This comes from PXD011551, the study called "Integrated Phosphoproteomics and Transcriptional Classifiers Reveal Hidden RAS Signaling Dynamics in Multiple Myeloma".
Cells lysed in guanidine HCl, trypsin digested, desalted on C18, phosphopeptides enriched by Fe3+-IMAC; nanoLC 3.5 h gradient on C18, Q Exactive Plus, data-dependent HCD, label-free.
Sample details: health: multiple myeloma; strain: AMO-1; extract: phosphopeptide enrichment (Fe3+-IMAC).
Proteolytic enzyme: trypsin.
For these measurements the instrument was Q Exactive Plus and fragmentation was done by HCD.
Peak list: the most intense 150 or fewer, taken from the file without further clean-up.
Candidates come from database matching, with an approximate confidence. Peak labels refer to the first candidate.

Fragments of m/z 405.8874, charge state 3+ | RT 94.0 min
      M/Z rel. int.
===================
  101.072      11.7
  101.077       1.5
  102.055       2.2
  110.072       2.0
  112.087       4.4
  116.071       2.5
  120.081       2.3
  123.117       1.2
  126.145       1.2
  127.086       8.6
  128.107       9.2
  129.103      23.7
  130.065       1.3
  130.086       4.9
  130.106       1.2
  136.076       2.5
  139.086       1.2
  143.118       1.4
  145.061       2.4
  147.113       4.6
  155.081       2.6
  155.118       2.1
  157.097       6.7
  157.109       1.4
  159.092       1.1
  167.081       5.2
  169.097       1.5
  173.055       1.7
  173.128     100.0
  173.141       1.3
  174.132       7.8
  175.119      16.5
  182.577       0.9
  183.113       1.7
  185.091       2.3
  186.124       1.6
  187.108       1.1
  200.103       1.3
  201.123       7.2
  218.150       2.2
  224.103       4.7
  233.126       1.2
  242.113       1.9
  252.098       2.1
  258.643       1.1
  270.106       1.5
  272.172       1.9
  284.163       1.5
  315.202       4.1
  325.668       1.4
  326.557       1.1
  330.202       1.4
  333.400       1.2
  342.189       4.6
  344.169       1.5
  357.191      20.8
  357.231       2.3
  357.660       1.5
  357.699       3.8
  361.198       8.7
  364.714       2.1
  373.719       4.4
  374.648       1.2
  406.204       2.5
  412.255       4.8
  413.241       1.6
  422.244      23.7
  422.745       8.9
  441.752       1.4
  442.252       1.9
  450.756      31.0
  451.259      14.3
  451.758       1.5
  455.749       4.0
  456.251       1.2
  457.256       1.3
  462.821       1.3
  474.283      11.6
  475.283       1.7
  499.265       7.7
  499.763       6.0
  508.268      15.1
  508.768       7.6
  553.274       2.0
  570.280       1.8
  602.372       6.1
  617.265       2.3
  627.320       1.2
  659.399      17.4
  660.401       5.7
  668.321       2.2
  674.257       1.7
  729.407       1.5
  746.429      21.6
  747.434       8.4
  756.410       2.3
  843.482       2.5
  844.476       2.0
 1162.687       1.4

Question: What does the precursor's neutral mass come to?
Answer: The expression (m/z − 1.00728) × 3 evaluates to 1214.640 Da.

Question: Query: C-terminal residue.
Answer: That is arginine (R).

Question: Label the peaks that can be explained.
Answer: Imm-R-NH3 112.087, internal GP-CO 127.086, internal SG 145.061, internal GP 155.081, internal PS-CO 157.097, y1-H2O 157.109, Imm-W 159.092, internal PS-H2O 167.081, internal DG 173.055, a2 173.128, a2 isotope 174.132, y1 175.119, b2-H2O 183.113, internal PS 185.091, internal GK 186.124, b2 201.123, internal GPS-H2O 224.103, internal GPS 242.113, internal DGP 270.106, y5 2+ 330.202, y2-NH3 344.169, y2 361.198, y6-H2O 2+ 364.714, y6 2+ 373.719, y7-H2O 2+ 413.241, y7 2+ 422.244, y7 2+ isotope 422.745, y8-H2O 2+ 441.752, y8 2+ 450.756, y8 2+ isotope 451.259, y8 2+ 2nd isotope 451.758, y3-NH3 457.256, y3 474.283, y3 isotope 475.283, y9-H2O 2+ 499.265, y9-H2O 2+ isotope 499.763, y9 2+ 508.268, y9 2+ isotope 508.768, y4 602.372, y5 659.399, y5 isotope 660.401, y6-NH3 729.407, y6 746.429, y6 isotope 747.434, y7 843.482

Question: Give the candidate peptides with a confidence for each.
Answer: TVDGPSGKLWR
P(correct): 99%